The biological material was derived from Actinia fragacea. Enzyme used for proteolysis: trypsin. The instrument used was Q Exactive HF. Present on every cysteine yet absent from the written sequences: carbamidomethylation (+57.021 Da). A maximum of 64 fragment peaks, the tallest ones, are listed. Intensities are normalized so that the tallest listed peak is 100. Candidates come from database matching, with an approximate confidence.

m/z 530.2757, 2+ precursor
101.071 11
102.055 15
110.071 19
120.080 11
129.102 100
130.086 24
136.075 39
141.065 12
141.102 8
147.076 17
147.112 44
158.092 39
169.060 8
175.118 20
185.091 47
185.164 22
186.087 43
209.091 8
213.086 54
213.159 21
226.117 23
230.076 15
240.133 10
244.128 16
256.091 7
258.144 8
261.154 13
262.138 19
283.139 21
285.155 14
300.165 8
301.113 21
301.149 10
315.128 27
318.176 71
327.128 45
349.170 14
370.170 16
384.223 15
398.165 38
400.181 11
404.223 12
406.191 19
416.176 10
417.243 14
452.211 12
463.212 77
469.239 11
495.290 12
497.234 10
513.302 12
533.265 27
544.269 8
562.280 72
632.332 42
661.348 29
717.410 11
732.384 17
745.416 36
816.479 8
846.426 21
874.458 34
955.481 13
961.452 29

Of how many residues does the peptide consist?
It contains 9 residues.

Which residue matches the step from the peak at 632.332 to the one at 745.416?
The gap amounts to 113.084; the matching residue is leucine or isoleucine (L/I) at residue mass 113.084.

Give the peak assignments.
  175.118 y1 +R
  404.223 y3 +TQ
  533.265 y4 +E
  632.332 y5 +V
  745.416 y6 +L
  874.458 y7 +E
  186.087 b2 +NA
  315.128 b3 +E
  169.060 b2-NH3
  158.092 a2
  101.071 Imm-Q
  102.055 Imm-E

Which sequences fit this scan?
NAELVETQR (99%)

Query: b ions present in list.
b2 and b3.

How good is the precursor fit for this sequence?
The m/z should be 530.2751 in theory, so the error is +1.1 ppm.

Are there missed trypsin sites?
No, none.

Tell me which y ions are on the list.
y1, y3, y4, y5, y6 and y7.